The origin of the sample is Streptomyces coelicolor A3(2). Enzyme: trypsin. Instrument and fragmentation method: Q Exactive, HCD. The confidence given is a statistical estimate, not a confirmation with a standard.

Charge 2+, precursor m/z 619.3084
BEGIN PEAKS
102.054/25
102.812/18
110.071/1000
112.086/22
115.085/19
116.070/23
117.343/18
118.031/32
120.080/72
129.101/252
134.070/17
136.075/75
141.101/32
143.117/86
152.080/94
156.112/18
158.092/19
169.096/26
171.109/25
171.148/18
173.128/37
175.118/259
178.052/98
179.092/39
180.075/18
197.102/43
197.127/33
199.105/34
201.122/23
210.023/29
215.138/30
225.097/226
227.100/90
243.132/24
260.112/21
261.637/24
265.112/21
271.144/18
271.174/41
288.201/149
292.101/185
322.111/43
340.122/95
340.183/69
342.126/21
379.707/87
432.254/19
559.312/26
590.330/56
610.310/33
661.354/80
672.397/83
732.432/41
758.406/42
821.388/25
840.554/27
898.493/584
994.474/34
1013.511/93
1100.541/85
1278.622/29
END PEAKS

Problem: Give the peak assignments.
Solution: 175.12 (y1+) | 288.20 (y2+) | 559.31 (y5+) | 672.40 (y6+) | 898.49 (y8+) | 1013.51 (y9+) | 1100.54 (y10+) | 225.10 (b2+) | 340.12 (b3+) | 158.09 (y1-NH3+) | 271.17 (y2-NH3+) | 322.11 (b3-H2O+) | 197.10 (a2+) | 199.11 (int(PE-CO)) | 215.14 (int(EL-CO)) | 227.10 (int(PE)) | 243.13 (int(EL)) | 340.18 (int(PEL)) | 342.13 (int(DPE)) | 102.05 (imm E) | 110.07 (imm H) | 112.09 (imm R-NH3)

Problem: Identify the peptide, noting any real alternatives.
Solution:
1. HSDPELAAELR - firm

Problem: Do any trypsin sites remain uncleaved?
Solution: None present.

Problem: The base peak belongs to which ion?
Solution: m/z 110.071: imm H, the immonium ion of histidine.

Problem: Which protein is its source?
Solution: Helicase protein (SCO2952, Q9L1U3), residues 390 to 400.

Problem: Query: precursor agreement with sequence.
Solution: theoretical_mz=619.3122; error=-6.1 ppm.